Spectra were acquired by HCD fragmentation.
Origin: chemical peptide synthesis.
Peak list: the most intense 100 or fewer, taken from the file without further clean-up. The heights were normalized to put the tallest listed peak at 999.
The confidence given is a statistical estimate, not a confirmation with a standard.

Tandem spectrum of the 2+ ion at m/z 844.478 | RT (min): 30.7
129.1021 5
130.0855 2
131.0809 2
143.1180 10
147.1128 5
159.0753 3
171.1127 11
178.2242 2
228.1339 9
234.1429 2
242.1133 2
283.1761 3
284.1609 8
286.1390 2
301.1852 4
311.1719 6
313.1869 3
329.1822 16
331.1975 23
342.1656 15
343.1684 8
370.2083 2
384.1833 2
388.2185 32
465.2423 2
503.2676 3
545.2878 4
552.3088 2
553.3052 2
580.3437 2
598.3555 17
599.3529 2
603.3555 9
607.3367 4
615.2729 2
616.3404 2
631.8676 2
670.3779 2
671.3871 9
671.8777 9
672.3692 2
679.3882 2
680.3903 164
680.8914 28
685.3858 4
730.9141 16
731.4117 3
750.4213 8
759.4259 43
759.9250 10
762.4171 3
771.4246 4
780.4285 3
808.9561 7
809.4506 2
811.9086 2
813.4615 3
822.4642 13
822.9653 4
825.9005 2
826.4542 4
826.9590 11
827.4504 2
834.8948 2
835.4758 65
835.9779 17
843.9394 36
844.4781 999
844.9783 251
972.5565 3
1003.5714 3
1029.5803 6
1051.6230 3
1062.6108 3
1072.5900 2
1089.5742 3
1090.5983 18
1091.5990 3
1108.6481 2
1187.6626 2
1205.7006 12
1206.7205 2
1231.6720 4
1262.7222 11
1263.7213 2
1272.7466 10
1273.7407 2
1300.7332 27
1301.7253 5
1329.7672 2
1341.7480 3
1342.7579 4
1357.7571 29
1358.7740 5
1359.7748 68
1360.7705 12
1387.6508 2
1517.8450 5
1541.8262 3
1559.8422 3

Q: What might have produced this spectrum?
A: AVGTPGPGPRLSPLGPSK
Match probability: 0.99

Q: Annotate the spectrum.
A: precursor++ 844.48; precursor++ 13C 844.98; y14++ 680.39; y14 1359.77; precursor-H2O++ 835.48; y16++ 759.43; y4 388.22; b15 1357.76; y14++ 13C 680.89; b14 1300.73; y3 331.20; b12 1090.60; precursor-H2O++ 13C 835.98; y6 598.36; y15++ 730.91; b4 329.18; y12 1205.70; y14 13C 1360.77; y13 1262.72; b2 171.11; y16++ 13C 759.93; a14 1272.75; a2 143.12; y14-NH3++ 671.88; y14-H2O++ 671.39; y12++ 603.36; b3 228.13; y16-H2O++ 750.42; y17++ 808.96; b4-H2O 311.17; y16 1517.85; y1-H2O 129.10; b14 13C 1301.73; y1 147.11; a4 301.19; y7 685.39; b17++ 771.42; y14-NH3 1342.76; int. GT 159.08; y10 1051.62; a12 1062.61; b17-H2O++ 762.42; b11 1003.57; b12 13C 1091.60; y15++ 13C 731.41; y3-H2O 313.19; b15-H2O++ 670.38; y2 234.14; y11 1108.65; b13 1187.66; b12-H2O 1072.59; y13++ 631.87; a15 1329.77; int. GT-CO 131.08; y4-H2O 370.21; y13 13C 1263.72; b6-H2O 465.24; y6-H2O 580.34; a14 13C 1273.74; int. GPS 242.11; y17++ 13C 809.45; y1-NH3 130.09; b15++ 679.39

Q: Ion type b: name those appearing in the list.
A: b2, b3, b4, b11, b12, b13, b14, b15 and b17.

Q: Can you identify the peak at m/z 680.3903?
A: m/z 680.3903 is due to y14++, that is, the last 14 residues (PGPGPRLSPLGPSK), charge 2+.